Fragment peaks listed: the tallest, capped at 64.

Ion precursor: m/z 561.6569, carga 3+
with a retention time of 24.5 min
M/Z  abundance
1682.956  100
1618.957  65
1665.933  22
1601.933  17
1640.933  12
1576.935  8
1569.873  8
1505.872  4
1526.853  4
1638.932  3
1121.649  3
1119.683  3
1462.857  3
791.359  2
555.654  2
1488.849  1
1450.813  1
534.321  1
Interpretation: RPRPGTGLGRVM[+15.9949]RTL
Est. probability: 0.60
Not ruled out: another sequence or form, probability 0.40
Fragment annotation: 1682.956 [precursor], 1526.853 [y14], 1462.857 [y14-CH4SO], 555.654 [precursor-H2O³⁺], 1450.813 [b13]

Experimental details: Sampled organism(s): Homo sapiens. Recorded for this sample: strain: C1R.B*07:02; material: B-lymphoblastoid cells; genotype: transfected with HLA-B*07:02; treatment: uninfected; extract: HLA class I peptides immunopurified with W6/32 antibody; fraction: pool 1. The peptides were not produced by a protease digestion step. Spectra from Q Exactive.